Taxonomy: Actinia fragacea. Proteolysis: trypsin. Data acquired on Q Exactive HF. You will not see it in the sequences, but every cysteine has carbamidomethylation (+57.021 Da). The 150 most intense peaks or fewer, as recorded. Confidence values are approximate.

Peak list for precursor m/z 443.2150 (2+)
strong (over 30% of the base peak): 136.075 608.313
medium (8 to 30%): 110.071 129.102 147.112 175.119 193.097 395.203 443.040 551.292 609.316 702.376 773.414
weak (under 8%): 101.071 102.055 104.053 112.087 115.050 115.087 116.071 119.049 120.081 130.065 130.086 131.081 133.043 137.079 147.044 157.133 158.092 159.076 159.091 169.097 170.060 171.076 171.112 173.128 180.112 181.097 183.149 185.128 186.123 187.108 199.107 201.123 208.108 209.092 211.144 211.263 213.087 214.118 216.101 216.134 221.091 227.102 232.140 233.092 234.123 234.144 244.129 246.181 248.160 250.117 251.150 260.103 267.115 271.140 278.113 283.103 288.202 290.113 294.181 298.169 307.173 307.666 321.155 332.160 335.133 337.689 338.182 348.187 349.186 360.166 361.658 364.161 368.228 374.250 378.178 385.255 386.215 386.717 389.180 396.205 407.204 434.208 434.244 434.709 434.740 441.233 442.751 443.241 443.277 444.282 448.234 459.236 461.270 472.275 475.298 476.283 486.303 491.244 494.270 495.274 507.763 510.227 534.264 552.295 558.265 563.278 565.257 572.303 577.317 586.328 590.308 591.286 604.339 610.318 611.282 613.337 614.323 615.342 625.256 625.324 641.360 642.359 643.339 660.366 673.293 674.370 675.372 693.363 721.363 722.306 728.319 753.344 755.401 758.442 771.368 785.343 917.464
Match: GGYGGVGYR (0.99)
Error: +1.6 ppm; Matched intensity: 47%; Bonds covered: 7 of 8; From protein: Heterogeneous nuclear ribonucleoprotein A1-like 2 isoform X1 (LOC116303248, A0A6P8IQS4); Protein positions: 333-341
Fragment assignments: 112.09 Imm-R-NH3, 115.05 b2, 136.08 Imm-Y, 137.08 Imm-Y M+1, 158.09 y1-NH3, 175.12 y1, 193.10 internal-GY-CO, 214.12 internal-GGV, 221.09 internal-GY, 250.12 a3, 260.10 b3-H2O, 271.14 internal-GGVG, 278.11 b3, 321.16 y2-NH3, 335.13 b4, 338.18 y2, 378.18 y3-NH3, 395.20 y3, 396.21 y3 M+1, 434.21 precursor-H2O 2+, 434.71 precursor-H2O 2+ M+1, 494.27 y4, 495.27 y4 M+1, 534.26 y5-NH3, 551.29 y5, 552.30 y5 M+1, 591.29 y6-NH3, 608.31 y6, 609.32 y6 M+1, 610.32 y6 M+2